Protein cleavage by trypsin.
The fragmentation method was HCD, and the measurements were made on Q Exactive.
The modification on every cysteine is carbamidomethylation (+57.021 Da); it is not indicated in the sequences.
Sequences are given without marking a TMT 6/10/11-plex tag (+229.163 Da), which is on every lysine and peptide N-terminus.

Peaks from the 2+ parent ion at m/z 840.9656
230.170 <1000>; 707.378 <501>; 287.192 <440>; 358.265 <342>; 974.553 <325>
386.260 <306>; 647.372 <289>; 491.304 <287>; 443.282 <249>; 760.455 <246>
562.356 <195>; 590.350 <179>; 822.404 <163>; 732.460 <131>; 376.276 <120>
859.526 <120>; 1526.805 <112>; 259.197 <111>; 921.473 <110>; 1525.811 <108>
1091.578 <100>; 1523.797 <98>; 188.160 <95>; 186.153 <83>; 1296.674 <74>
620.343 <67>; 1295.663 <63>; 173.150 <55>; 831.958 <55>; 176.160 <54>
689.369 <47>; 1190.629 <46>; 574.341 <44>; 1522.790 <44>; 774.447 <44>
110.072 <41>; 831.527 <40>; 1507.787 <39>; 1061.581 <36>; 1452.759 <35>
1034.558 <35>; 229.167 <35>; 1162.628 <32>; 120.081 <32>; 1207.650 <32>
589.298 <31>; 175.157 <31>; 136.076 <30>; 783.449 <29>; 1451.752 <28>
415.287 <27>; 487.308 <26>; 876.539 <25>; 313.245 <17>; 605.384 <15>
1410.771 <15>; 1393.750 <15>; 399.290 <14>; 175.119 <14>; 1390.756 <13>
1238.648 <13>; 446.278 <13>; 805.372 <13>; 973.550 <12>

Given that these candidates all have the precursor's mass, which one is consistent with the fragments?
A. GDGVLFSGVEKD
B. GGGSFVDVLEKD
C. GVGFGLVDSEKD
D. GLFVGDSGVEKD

GVGFGLVDSEKD, choice C.

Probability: 99%
Annotated peaks:
  120.081 imm(F)
  230.170 tag ion
  259.197 a1
  287.192 b1
  358.265 a2
  386.260 b2
  415.287 a3
  443.282 b3
  487.308 int. EK
  491.304 y2
  562.356 a4
  574.341 int. SEK
  590.350 b4
  620.343 y3
  647.372 b5
  689.369 y4-H2O
  707.378 y4
  732.460 a6
  760.455 b6
  774.447 b11++
  805.372 y5-NH3
  822.404 y5
  831.527 a7
  831.958 parent-H2O++
  859.526 b7
  921.473 y6
  974.553 b8
  1034.558 y7
  1061.581 b9
  1091.578 y8
  1162.628 a10
  1190.629 b10
  1238.648 y9
  1295.663 y10
  1296.674 y10 isotope